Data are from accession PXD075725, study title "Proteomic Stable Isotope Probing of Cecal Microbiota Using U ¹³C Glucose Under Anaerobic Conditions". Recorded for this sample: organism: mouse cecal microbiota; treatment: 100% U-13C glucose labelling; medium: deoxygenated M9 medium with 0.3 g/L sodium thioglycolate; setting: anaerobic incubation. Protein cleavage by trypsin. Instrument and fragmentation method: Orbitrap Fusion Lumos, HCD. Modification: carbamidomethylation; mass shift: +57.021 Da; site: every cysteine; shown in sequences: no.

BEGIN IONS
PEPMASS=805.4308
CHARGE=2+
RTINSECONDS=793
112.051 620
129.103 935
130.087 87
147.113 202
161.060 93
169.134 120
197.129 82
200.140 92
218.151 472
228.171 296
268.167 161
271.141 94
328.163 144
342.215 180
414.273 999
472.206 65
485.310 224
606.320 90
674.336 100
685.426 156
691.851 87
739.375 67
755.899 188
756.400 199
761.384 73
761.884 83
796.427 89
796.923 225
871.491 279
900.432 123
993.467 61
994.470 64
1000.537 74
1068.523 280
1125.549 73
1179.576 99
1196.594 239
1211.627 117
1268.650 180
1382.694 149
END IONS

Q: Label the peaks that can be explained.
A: 147.113 y1+ +K; 218.151 y2+ +A; 414.273 y4+ +PV; 485.310 y5+ +A; 685.426 y7+ +SL; 871.491 y9+ +GE; 1000.537 y10+ +E; 1211.627 y12+ +PN; 606.320 y12++; 1268.650 y13+ +G; 1382.694 y14+ +N; 691.851 y14++; 755.899 y15++ +K; 228.171 b2+ +VK; 342.215 b3+ +N; 739.375 b7+; 1125.549 b11+; 1196.594 b12+ +A; 129.103 y1-H2O+; 130.087 y1-NH3+; 200.140 y2-H2O+; 994.470 b10-H2O+; 1179.576 b12-NH3+; 796.427 parent-H2O++; 796.923 parent-NH3++; 169.134 internal-PV-CO; 197.129 internal-PV; 268.167 internal-APV; 756.400 y15++ isotope

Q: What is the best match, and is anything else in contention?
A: VKNGPNEGESLAPVAK
Posterior probability: 0.99

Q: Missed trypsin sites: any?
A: 1 altogether: after K2.

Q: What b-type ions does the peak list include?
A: b2, b3, b7, b11 and b12.